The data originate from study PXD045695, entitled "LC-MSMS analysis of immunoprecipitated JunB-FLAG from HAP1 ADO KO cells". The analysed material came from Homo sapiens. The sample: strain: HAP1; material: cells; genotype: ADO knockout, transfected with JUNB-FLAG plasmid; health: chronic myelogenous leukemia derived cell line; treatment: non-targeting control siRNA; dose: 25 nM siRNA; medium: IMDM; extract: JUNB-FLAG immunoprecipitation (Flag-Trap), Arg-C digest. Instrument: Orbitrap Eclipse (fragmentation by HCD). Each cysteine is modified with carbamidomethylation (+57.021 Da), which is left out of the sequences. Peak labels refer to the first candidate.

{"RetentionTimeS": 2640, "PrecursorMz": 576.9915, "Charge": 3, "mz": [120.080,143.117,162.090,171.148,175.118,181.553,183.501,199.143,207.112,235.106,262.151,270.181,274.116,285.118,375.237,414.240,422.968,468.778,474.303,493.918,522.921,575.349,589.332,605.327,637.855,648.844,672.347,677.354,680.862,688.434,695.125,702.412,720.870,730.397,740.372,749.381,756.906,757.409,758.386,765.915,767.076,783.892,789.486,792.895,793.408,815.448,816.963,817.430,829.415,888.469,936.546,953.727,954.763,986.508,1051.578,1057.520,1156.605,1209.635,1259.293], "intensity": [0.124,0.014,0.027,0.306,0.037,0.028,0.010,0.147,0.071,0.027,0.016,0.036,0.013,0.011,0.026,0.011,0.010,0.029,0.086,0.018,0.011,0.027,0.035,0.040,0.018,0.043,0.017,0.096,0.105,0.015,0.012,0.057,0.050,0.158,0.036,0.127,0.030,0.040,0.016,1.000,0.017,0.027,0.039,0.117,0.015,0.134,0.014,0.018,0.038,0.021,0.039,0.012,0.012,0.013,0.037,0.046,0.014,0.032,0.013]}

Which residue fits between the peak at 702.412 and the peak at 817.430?
Gap: 115.018 | Match: aspartate (D) | Residue mass: 115.027

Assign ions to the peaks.
175.118 → y1
474.303 → y4
589.332 → y5
702.412 → y6
817.430 → y7
888.469 → y8
680.862 → y12²⁺
730.397 → y13²⁺
765.915 → y14²⁺
815.448 → y15²⁺
199.143 → b2
270.181 → b3
672.347 → y12-NH3²⁺
756.906 → y14-H2O²⁺
757.409 → y14-NH3²⁺
171.148 → a2

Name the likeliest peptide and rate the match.
VVAVSRTQADLDSLVR (99%)

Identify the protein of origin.
L-xylulose reductase (DCXR, Q7Z4W1), residues 34 to 49.

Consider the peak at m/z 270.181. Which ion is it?
Assignment for m/z 270.181: b3, i.e. the first 3 residues (VVA), charge 1+.